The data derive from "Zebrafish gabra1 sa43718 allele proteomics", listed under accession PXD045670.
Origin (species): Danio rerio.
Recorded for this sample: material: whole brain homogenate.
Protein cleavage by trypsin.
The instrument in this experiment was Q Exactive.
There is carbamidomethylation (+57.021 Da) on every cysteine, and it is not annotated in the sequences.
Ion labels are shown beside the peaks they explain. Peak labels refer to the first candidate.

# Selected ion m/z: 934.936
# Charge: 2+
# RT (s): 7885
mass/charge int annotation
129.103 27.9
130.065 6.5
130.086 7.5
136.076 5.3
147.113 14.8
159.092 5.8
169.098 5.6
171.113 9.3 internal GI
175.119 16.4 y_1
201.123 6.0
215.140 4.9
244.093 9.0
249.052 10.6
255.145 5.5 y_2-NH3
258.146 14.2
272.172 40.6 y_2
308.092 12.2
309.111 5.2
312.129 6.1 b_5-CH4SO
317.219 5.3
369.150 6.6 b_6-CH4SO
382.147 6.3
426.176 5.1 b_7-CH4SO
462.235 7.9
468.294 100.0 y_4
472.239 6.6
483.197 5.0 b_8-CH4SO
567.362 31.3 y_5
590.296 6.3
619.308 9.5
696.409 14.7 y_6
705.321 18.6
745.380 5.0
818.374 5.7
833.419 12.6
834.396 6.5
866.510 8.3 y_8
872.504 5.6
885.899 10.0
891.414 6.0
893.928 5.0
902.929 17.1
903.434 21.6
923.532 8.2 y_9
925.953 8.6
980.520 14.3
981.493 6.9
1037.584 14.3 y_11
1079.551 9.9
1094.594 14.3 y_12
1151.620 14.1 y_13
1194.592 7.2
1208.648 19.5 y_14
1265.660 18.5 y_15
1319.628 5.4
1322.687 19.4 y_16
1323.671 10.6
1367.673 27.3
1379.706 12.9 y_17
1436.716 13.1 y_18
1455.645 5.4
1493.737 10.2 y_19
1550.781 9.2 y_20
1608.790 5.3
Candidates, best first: {"M[+15.9949]GGGGGGGGGGGGGGGGIEVPVPR": "99%"}
PTMs: oxidation on M1
Elemental formula: C74H121N27O28S
Calculated mass: 1867.8595 Da
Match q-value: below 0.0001